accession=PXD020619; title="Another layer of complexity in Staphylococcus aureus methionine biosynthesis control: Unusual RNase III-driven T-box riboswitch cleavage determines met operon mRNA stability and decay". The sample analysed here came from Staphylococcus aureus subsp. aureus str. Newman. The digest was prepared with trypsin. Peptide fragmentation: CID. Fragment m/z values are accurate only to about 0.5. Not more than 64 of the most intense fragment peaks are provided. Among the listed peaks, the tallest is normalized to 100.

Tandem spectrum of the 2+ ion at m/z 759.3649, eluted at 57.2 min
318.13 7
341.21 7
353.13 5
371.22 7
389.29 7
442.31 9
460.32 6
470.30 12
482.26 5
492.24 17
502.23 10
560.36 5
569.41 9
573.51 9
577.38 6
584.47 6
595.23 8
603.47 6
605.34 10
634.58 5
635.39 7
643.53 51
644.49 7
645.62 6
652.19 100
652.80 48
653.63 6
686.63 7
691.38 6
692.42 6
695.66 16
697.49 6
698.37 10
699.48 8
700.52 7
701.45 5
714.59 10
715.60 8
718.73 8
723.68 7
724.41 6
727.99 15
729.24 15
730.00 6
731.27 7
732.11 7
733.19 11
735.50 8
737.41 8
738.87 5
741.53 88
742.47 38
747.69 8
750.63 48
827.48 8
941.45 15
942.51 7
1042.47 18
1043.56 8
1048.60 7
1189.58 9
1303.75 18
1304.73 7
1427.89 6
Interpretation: TINM[Oxidation]TNEEVEVSK[Label:13C(6)15N(2)], probability 99%
Chemical formula: C55[13C]6H104N14[15N]2O26S; Monoisotopic mass: 1516.7170 Da; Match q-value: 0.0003; Observed mass: 1516.715 Da; Residues the ladder does not order: T1-I2, V11-K13
Identified fragments:
318.13 7 n/a
341.21 7 y3
353.13 5 n/a
371.22 7 n/a
389.29 7 n/a
442.31 9 n/a
460.32 6 n/a
470.30 12 y4
482.26 5 n/a
492.24 17 n/a
502.23 10 n/a
560.36 5 b5-NH3
569.41 9 y5
573.51 9 n/a
577.38 6 b5
584.47 6 n/a
595.23 8 y10++
603.47 6 n/a
605.34 10 n/a
634.58 5 n/a
635.39 7 n/a
643.53 51 y11-H2O++
644.49 7 n/a
645.62 6 n/a
652.19 100 y11++
652.80 48 n/a
653.63 6 n/a
686.63 7 n/a
691.38 6 b6
692.42 6 n/a
695.66 16 n/a
697.49 6 n/a
698.37 10 y6
699.48 8 n/a
700.52 7 n/a
701.45 5 n/a
714.59 10 n/a
715.60 8 n/a
718.73 8 n/a
723.68 7 n/a
724.41 6 n/a
727.99 15 n/a
729.24 15 n/a
730.00 6 n/a
731.27 7 n/a
732.11 7 n/a
733.19 11 n/a
735.50 8 n/a
737.41 8 n/a
738.87 5 n/a
741.53 88 n/a
742.47 38 n/a
747.69 8 n/a
750.63 48 precursor-H2O++
827.48 8 y7
941.45 15 y8
942.51 7 y8 iso1
1042.47 18 y9
1043.56 8 y9 iso1
1048.60 7 b9
1189.58 9 y10
1303.75 18 y11
1304.73 7 y11 iso1
1427.89 6 n/a